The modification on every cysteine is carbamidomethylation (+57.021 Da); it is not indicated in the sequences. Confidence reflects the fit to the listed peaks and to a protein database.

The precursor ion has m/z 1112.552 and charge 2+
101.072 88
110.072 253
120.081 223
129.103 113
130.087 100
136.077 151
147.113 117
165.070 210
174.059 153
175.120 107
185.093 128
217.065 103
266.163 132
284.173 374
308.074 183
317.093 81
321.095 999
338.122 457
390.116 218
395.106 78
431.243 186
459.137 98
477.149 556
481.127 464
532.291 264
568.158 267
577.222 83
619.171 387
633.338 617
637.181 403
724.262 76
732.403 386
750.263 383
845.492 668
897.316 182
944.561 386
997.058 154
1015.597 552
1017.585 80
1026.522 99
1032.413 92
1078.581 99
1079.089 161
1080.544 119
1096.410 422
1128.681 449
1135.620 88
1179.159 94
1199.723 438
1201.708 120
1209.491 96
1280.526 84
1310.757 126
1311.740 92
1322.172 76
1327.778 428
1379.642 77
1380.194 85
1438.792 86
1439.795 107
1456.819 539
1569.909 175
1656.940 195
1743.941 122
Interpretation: [Acetyl]-MM[Oxidation]CSSLEQALAVLVTTFHK
Estimated confidence: confident
From protein: Protein S100-A2 (S100A2, P29034)
Location: 1-19
Organism: Homo sapiens
Fragment assignments: 147.11 (y1) | 284.17 (y2) | 431.24 (y3) | 532.29 (y4) | 633.34 (y5) | 732.40 (y6) | 845.49 (y7) | 944.56 (y8) | 1015.60 (y9) | 1128.68 (y10) | 1199.72 (y11) | 1327.78 (y12) | 1456.82 (y13) | 1569.91 (y14) | 1656.94 (y15) | 174.06 (b1) | 321.10 (b2) | 481.13 (b3) | 568.16 (b4) | 897.32 (b7) | 1096.41 (b9) | 1209.49 (b10) | 1280.53 (b11) | 129.10 (y1-H2O) | 130.09 (y1-NH3) | 266.16 (y2-H2O) | 1310.76 (y12-NH3) | 1439.80 (y13-NH3) | 637.18 (b5-H2O) | 750.26 (b6-H2O) | 1032.41 (b9-CH4SO) | 1080.54 (precursor-CH4SO^2) | 308.07 (int M[Oxidation]C) | 395.11 (int M[Oxidation]CS) | 101.07 (immonium Q) | 110.07 (immonium H) | 120.08 (immonium F)

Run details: Taxonomy: Homo sapiens. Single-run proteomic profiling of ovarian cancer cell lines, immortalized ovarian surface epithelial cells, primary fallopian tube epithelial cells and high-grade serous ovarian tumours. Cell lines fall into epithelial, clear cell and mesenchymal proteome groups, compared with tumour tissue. Experimental condition: material: cell line; clinical group: cervical cancer; strain: ME180C13. Protein cleavage by trypsin. Ions fragmented via HCD.